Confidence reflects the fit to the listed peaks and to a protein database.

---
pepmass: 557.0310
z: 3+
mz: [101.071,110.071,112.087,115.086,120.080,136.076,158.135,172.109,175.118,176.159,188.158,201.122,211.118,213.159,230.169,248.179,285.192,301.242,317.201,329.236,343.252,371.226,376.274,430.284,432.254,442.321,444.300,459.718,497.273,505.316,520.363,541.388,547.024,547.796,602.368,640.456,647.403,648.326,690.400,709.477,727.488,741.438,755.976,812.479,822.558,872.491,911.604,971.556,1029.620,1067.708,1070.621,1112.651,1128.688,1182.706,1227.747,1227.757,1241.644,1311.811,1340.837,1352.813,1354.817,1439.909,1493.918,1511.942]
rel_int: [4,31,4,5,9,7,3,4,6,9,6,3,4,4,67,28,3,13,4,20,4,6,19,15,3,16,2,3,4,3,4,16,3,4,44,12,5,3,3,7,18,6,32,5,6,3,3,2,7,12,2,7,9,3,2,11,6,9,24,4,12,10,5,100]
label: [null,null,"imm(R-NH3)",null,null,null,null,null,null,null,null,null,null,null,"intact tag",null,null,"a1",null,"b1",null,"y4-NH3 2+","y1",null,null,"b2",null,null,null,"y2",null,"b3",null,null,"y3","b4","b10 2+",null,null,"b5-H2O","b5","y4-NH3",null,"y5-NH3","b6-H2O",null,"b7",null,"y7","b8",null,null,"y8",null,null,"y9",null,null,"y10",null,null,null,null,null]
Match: (+229.16)-VLVVSIARPEK(+229.16)
Confidence: 0.99
Mods: a TMT 6/10/11-plex tag on the N-terminus and a TMT 6/10/11-plex tag on K11
Precursor mass error: +0.5 ppm
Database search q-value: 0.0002
Order taken from the database: I6-A7

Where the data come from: In terms of species, the sample is from Nematostella vectensis. Recorded for this sample: material: decellularized mesoglea (extracellular matrix). The sample was digested using trypsin. Instrument used: Q Exactive.